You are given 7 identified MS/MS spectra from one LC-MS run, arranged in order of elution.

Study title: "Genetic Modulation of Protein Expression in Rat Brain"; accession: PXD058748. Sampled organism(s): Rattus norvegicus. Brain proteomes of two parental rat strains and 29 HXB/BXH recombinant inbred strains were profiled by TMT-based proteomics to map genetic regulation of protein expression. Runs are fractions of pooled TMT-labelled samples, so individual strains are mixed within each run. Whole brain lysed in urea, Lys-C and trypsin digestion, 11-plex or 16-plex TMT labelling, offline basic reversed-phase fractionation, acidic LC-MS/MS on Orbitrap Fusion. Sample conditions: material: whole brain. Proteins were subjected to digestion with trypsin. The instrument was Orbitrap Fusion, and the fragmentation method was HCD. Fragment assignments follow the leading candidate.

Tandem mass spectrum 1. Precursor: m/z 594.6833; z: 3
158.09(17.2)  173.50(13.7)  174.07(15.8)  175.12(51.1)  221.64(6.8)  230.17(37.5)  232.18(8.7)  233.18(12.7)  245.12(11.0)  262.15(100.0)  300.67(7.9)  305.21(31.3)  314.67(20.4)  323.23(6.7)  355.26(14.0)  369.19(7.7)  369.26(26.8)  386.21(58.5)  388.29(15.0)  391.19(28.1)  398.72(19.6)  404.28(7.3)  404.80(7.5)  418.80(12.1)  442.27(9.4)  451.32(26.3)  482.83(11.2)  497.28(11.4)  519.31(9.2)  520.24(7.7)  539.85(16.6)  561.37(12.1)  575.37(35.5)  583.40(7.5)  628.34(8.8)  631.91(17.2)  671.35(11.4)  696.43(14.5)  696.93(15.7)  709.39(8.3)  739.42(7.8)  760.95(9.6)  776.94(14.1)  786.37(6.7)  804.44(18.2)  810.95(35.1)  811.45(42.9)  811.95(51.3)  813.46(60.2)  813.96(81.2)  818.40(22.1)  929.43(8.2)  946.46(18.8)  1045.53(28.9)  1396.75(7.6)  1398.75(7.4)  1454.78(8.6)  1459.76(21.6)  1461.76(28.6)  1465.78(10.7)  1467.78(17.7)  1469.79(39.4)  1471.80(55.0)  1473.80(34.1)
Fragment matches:
| m/z | ion |
|---|---|
| 262.15 | y(2) |
| 175.12 | y(1) |
| 575.37 | b(6)^2 |
| 305.21 | cleaved tag |
| 1045.53 | y(10) |
| 391.19 | y(3) |
| 369.26 | b(1)^2 |
| 818.40 | y(8) |
| 946.46 | y(9) |
| 158.09 | y(1)-NH3 |
| 631.91 | b(7)^2 |
| 539.85 | b(5)^2 |
| 696.93 | b(8)^2 13C |
| 696.43 | b(8)^2 |
| 418.80 | b(2)^2 |
| 482.83 | b(3)^2 |
| 245.12 | y(2)-NH3 |
| 760.95 | b(9)^2 |
| 929.43 | y(9)-NH3 |
| 520.24 | y(4) |
Interpretation: [TMTpro]-K[TMTpro]VQGGALEESR [99%]
Monoisotopic mass: 1781.0292 Da | Precursor error: -0.7 ppm | Backbone bonds with an ion: 9 of 10 | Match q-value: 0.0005 | Observed mass: 1781.028 Da

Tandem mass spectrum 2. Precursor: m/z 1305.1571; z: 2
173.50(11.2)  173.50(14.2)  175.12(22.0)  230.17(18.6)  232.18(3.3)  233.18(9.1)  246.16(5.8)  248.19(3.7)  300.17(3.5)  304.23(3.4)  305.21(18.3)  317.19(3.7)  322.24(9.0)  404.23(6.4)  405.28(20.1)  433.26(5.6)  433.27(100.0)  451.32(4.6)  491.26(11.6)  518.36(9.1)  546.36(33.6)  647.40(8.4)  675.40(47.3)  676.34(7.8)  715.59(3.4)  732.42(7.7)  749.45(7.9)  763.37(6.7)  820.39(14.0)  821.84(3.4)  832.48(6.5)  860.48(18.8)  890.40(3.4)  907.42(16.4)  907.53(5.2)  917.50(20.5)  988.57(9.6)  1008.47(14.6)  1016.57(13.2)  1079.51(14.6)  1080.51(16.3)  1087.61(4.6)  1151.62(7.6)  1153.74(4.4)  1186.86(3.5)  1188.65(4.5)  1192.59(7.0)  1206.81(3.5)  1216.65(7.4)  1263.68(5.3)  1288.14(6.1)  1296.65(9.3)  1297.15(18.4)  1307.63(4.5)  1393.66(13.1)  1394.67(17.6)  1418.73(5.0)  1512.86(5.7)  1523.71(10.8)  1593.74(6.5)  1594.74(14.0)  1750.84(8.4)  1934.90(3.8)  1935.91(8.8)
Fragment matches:
| m/z | ion |
|---|---|
| 433.27 | b(1) |
| 675.40 | b(3) |
| 546.36 | b(2) |
| 175.12 | y(1) |
| 917.50 | b(6) |
| 405.28 | a(1) |
| 860.48 | b(5) |
| 1297.15 | precursor-NH3^2 13C |
| 305.21 | cleaved tag |
| 1394.67 | y(15) 13C |
| 907.42 | y(10) |
| 1080.51 | y(23)-NH3^2 |
| 1079.51 | y(12) |
| 1008.47 | y(11) |
| 820.39 | y(9) |
| 1016.57 | b(7) |
| 1393.66 | y(15) |
| 491.26 | y(5) |
| 988.57 | a(7) |
| 1296.65 | precursor-NH3^2 |
| 518.36 | a(2) |
| 647.40 | a(3) |
| 676.34 | y(7) |
| 732.42 | b(4) |
| 1216.65 | b(9) |
| 1192.59 | y(13) |
| 763.37 | y(8) |
| 1593.74 | y(17) |
| 832.48 | a(5) |
| 404.23 | y(4) |
| 246.16 | y(2) |
| 1087.61 | b(8) |
| 1188.65 | a(9) |
| 1934.90 | y(21) |
| 317.19 | y(3) |
| 300.17 | y(3)-NH3 |
| 890.40 | y(10)-NH3 |
Interpretation: [TMTpro]-QLEGQGVAESNLATSGSGQSSAAR [99%]
Monoisotopic mass: 2608.3013 Da | Precursor error: -0.6 ppm | Backbone bonds with an ion: 21 of 23 | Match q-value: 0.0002 | Taxon: Rattus norvegicus | Observed mass: 2608.300 Da

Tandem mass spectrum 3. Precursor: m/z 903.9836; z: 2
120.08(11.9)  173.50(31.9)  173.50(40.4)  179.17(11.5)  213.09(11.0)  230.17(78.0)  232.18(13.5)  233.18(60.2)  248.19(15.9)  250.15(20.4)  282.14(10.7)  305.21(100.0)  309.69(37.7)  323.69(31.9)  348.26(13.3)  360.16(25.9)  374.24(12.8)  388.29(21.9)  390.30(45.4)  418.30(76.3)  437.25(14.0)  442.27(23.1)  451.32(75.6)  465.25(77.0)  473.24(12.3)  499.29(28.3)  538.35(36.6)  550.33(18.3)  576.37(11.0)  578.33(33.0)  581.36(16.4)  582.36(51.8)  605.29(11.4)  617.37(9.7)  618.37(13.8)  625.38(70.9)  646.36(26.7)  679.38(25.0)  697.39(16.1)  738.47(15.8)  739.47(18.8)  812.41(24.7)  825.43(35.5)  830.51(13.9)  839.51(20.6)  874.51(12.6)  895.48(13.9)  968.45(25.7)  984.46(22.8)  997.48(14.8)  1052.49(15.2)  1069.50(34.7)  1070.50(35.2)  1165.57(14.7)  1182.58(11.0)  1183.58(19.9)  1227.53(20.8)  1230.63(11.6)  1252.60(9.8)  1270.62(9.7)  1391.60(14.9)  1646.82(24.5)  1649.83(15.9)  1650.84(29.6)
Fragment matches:
| m/z | ion |
|---|---|
| 305.21 | cleaved tag |
| 465.25 | b(1) |
| 451.32 | y(1) |
| 625.38 | y(3) |
| 538.35 | y(2) |
| 1070.50 | b(6) 13C |
| 1069.50 | b(6) |
| 578.33 | b(2) |
| 968.45 | b(5) |
| 679.38 | b(3) |
| 839.51 | y(5) |
| 550.33 | a(2) |
| 738.47 | y(4) |
| 437.25 | a(1) |
| 895.48 | precursor-NH3^2 |
| 1182.58 | b(7) |
Interpretation: [TMTpro]-C[Carbamidomethyl]LTC[Carbamidomethyl]ETISSK[TMTpro] [99%]
Monoisotopic mass: 1805.9513 Da | Precursor error: +0.8 ppm | Backbone bonds with an ion: 8 of 9 | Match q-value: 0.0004 | Observed mass: 1805.953 Da

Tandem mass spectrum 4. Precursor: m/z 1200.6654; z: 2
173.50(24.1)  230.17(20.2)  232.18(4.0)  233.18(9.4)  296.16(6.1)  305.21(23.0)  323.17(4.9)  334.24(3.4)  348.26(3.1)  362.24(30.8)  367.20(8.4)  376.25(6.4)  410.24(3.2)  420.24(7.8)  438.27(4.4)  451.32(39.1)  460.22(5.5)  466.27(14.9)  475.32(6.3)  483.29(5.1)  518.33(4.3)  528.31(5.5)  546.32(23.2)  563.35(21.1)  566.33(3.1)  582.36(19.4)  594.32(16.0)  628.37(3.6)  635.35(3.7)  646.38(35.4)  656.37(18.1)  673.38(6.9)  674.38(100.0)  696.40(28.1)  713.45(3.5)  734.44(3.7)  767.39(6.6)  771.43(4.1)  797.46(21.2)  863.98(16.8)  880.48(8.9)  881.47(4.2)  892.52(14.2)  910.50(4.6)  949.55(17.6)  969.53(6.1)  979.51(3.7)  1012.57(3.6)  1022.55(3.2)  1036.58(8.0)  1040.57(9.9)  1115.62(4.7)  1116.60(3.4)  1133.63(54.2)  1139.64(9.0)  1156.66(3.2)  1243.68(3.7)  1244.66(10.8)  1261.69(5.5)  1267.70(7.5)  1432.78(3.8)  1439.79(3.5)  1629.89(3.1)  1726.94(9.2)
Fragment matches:
| m/z | ion |
|---|---|
| 674.38 | b(4) |
| 1133.63 | y(8) |
| 451.32 | y(1) |
| 646.38 | a(4) |
| 362.24 | b(1) |
| 696.40 | y(3) |
| 546.32 | b(3) |
| 305.21 | cleaved tag |
| 582.36 | y(2) |
| 656.37 | b(4)-H2O |
| 949.55 | y(6) |
| 863.98 | y(14)^2 |
| 594.32 | int. PPTAVQ |
| 466.27 | int. PPTAV |
| 892.52 | y(5) |
| 1244.66 | y(9)-NH3 |
| 1040.57 | b(8) |
| 1726.94 | y(14) |
| 1139.64 | b(9) |
| 367.20 | int. PPTA |
| 1036.58 | y(7) |
| 1267.70 | b(10) |
| 969.53 | b(7) |
| 296.16 | int. PPT |
| 1261.69 | y(9) |
| 528.31 | b(3)-H2O |
| 323.17 | int. QPP |
| 1115.62 | y(8)-H2O |
| 518.33 | a(3) |
| 771.43 | b(5) |
| 1243.68 | y(9)-H2O |
| 1012.57 | a(8) |
| 334.24 | a(1) |
| 1116.60 | y(8)-NH3 |
| 1022.55 | b(8)-H2O |
| 1629.89 | y(13) |
Interpretation: [TMTpro]-GPSQPPTAVQPSGPVNMK[TMTpro] [99%]
Monoisotopic mass: 2399.3128 Da | Precursor error: +1.4 ppm | Backbone bonds with an ion: 14 of 17 | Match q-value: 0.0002 | Observed mass: 2399.316 Da

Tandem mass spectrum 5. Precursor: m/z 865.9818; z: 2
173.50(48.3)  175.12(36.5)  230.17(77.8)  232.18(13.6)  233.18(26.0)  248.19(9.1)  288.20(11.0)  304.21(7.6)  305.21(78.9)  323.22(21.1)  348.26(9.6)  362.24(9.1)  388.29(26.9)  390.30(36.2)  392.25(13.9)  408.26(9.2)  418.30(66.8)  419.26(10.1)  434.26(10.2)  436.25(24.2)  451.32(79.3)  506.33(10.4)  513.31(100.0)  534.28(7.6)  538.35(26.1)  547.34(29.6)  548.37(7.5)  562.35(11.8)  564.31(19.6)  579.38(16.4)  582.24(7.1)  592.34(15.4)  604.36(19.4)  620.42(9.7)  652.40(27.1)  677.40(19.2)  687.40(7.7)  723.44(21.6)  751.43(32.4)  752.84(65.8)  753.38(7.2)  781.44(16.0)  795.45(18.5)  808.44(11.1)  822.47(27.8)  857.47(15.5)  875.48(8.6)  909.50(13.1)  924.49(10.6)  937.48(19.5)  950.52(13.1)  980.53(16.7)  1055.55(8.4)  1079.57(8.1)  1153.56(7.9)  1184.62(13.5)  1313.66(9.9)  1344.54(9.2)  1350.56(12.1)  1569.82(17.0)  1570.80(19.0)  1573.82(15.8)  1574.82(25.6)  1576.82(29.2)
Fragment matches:
| m/z | ion |
|---|---|
| 451.32 | y(1) |
| 305.21 | cleaved tag |
| 418.30 | b(1) |
| 390.30 | a(1) |
| 751.43 | b(4) |
| 547.34 | b(2) |
| 822.47 | b(5) |
| 652.40 | y(3) |
| 538.35 | y(2) |
| 723.44 | a(4) |
| 604.36 | b(3) |
| 980.53 | y(6) |
| 781.44 | y(4) |
| 857.47 | precursor-NH3^2 |
| 1184.62 | y(8) |
| 950.52 | b(6) |
| 909.50 | y(5) |
| 1313.66 | y(9) |
| 1079.57 | b(7) |
Interpretation: [TMTpro]-LEGFAQENSK[TMTpro] [99%]
Monoisotopic mass: 1729.9496 Da | Precursor error: -0.3 ppm | Backbone bonds with an ion: 9 of 9 | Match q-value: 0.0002 | Taxon: Rattus norvegicus | Observed mass: 1729.949 Da

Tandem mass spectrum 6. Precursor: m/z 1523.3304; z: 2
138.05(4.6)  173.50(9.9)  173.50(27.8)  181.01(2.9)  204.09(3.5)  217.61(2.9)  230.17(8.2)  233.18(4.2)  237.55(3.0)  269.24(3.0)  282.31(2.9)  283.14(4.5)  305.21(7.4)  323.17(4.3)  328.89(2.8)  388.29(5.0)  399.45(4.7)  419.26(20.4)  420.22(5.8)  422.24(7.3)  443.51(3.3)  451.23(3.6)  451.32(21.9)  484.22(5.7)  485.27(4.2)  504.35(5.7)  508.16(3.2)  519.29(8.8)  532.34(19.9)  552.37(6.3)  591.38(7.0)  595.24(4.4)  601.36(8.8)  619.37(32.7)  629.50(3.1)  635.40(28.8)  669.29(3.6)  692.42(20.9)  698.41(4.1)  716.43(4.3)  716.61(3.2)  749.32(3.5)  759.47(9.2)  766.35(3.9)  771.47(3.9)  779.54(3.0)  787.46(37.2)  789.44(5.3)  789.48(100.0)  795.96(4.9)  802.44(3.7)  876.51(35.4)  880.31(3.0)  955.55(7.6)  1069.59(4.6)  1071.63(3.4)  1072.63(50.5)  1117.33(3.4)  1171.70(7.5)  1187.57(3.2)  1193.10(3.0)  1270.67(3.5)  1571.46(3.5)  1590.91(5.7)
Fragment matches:
| m/z | ion |
|---|---|
| 789.48 | y(5) |
| 1072.63 | y(8) |
| 787.46 | b(5) |
| 876.51 | y(6) |
| 619.37 | b(3) |
| 635.40 | y(3) |
| 451.32 | y(1) |
| 692.42 | y(4) |
| 419.26 | b(1) |
| 532.34 | b(2) |
| 759.47 | a(5) |
| 519.29 | int. PPPQV |
| 601.36 | b(3)-H2O |
| 955.55 | b(7) |
| 1171.70 | y(9) |
| 305.21 | cleaved tag |
| 422.24 | int. PPQV |
| 591.38 | a(3) |
| 420.22 | int. PPPQ |
| 504.35 | a(2) |
| 1590.91 | y(13) |
| 484.22 | int. PANSN |
| 795.96 | y(13)^2 |
| 1069.59 | b(8) |
| 283.14 | int. PAN |
| 716.43 | b(4) |
| 323.17 | int. PPQ |
| 698.41 | b(4)-H2O |
| 771.47 | y(5)-H2O |
| 451.23 | int. PAPAN |
| 1270.67 | b(10) |
Interpretation: [TMTpro]-NLSPAPANSNQGPPPQVPVSPGPSK[TMTpro] [99%]
Monoisotopic mass: 3044.6540 Da | Precursor error: -2.6 ppm | Backbone bonds with an ion: 16 of 24 | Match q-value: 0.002 | Observed mass: 3044.646 Da

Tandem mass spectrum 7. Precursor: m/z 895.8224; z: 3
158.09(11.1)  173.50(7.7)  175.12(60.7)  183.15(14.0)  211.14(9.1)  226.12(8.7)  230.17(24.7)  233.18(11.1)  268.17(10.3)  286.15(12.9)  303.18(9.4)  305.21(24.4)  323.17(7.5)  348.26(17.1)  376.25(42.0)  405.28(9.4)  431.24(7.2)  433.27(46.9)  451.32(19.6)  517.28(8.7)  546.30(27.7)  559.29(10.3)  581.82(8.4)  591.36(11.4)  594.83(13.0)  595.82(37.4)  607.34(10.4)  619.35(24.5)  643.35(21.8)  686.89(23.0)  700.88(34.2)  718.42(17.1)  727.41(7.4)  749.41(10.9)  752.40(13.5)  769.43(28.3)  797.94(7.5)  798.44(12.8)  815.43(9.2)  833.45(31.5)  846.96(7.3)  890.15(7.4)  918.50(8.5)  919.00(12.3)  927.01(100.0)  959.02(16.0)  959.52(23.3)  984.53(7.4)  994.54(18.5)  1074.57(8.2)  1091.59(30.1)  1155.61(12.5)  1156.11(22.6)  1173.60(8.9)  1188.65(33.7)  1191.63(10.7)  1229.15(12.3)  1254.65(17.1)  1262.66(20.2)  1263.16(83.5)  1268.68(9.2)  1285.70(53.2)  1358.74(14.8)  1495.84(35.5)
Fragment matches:
| m/z | ion |
|---|---|
| 927.01 | y(17)^2 |
| 175.12 | y(1) |
| 1285.70 | y(12) |
| 433.27 | b(2) |
| 376.25 | b(1) |
| 595.82 | b(8)^2 |
| 1495.84 | y(14) |
| 700.88 | b(10)^2 |
| 1188.65 | y(11) |
| 833.45 | b(5) |
| 1091.59 | y(10) |
| 769.43 | y(7) |
| 546.30 | y(10)^2 |
| 619.35 | b(3) |
| 305.21 | cleaved tag |
| 959.52 | b(15)^2 13C |
| 1156.11 | y(21)^2 13C |
| 643.35 | y(12)^2 |
| 994.54 | y(9) |
| 348.26 | a(1) |
| 718.42 | b(4) |
| 959.02 | b(15)^2 |
| 183.15 | int. PL-CO |
| 752.40 | y(7)-NH3 |
| 594.83 | y(11)^2 |
| 286.15 | y(2)-NH3 |
| 798.44 | b(12)^2 13C |
| 1155.61 | y(21)^2 |
| 919.00 | y(17)-NH3^2 13C |
| 591.36 | a(3) |
| 158.09 | y(1)-NH3 |
| 749.41 | b(11)^2 |
| 268.17 | int. PLG |
| 559.29 | y(5) |
| 405.28 | a(2) |
| 303.18 | y(2) |
| 1268.68 | y(12)-NH3 |
| 211.14 | int. PL |
| 1173.60 | b(8)-NH3 |
| 226.12 | int. PQ |
| 517.28 | int. PPPPQ |
| 918.50 | y(17)-NH3^2 |
| 1074.57 | y(10)-NH3 |
| 797.94 | b(12)^2 |
| 323.17 | int. PPQ |
| 984.53 | y(18)^2 |
| 890.15 | precursor-NH3^3 |
| 431.24 | y(3) |
Interpretation: [TMTpro]-AGWVDNSRPLPPPPQPLGAQQR [99%]
Monoisotopic mass: 2684.4472 Da | Precursor error: -0.7 ppm | Backbone bonds with an ion: 15 of 21 | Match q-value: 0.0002 | Observed mass: 2684.445 Da